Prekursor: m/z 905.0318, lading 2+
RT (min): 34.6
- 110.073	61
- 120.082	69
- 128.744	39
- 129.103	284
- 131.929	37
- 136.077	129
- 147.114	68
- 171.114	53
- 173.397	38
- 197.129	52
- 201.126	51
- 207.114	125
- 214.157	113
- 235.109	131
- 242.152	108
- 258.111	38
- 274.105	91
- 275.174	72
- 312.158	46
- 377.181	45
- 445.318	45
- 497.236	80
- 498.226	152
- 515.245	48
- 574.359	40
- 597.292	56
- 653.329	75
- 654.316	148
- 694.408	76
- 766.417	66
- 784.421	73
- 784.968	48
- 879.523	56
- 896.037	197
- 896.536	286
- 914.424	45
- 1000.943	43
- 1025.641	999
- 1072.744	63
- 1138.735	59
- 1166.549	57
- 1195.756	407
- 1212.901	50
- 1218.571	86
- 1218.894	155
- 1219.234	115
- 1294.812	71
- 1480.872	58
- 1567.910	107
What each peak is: y1-H2O = 129.103 | y1 = 147.114 | GI internal = 171.114 | LS internal = 201.126 | a2 = 214.157 | b2 = 242.152 | SAD internal = 274.105 | b3-NH3 = 312.158 | y4 = 445.318 | b5-H2O = 497.236 | b5-NH3 = 498.226 | b5 = 515.245 | y5 = 574.359 | b6-NH3 = 597.292 | b7-H2O = 653.329 | b7-NH3 = 654.316 | b8-H2O = 766.417 | b8 = 784.421 | parent-H2O 2+ = 896.037 | parent-NH3 2+ = 896.536 | y10 = 1025.641 | y11 = 1138.735 | y12 = 1195.756 | y13 = 1294.812 | y15 = 1480.872 | y16 = 1567.910
Candidates:
#1 QLSADVGIPAGLIELGKK [99%]
Modified residues: none; Formula: C81H141N21O25; Theoretical neutral mass: 1808.0407 Da; Mass error: +4.6 ppm; Intensity explained: 70%; Bonds covered: 9 of 17; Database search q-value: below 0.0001; Neutral mass: 1808.049 Da

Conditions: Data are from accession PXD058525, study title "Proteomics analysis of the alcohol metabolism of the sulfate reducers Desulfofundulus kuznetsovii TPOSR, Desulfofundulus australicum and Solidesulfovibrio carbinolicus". Recorded for this sample: material: cells; genotype: wild type; treatment: electron donor: methanol; dose: 20 mM; medium: sulfate basal medium with cobalt and vitamin B12; time: mid-exponential phase. The digest was prepared with trypsin. Fragmentation: HCD; instrument: Orbitrap Exploris 480.